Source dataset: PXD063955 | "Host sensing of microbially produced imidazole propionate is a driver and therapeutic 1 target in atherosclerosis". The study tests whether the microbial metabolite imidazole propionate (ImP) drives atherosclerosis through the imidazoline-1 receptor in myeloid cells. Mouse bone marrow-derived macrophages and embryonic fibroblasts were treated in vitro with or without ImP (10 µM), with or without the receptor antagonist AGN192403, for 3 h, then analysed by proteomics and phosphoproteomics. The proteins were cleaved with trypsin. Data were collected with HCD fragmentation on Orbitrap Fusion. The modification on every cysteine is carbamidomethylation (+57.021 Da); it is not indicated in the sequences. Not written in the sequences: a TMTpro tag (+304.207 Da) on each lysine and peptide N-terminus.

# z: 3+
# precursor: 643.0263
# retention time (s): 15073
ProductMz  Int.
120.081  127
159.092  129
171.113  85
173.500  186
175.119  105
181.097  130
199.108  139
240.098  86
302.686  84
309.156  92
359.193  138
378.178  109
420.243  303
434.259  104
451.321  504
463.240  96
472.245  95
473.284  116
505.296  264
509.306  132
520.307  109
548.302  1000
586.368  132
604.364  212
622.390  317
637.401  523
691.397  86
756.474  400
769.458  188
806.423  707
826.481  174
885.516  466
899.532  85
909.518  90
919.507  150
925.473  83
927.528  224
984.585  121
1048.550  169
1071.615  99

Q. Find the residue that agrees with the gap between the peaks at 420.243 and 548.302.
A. Peak-to-peak difference 128.059; matches glutamine (Q), residue mass 128.059.

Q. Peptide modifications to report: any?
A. No, none.

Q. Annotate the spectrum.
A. 548.302 = b2 | 885.516 = y8 | 756.474 = y7 | 420.243 = b1 | 586.368 = y5 | 984.585 = y9 | 473.284 = y4 | 520.307 = a2 | 175.119 = y1 | 434.259 = y8-H2O(2+) | 1071.615 = y10 | 309.156 = int(PPN) | 925.473 = b6-H2O

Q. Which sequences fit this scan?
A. DQPPNSVEGLLNALR
P(correct): 0.99
Probable co-eluting peptide: EAVSDLEQLWK, charge 3, m/z 642.70; its peaks: 451.321 = y1 | 505.296 = b2 | 604.364 = b3 | 637.401 = y2 | 691.397 = b4 | 806.423 = b5 | 919.507 = b6 | 1048.550 = b7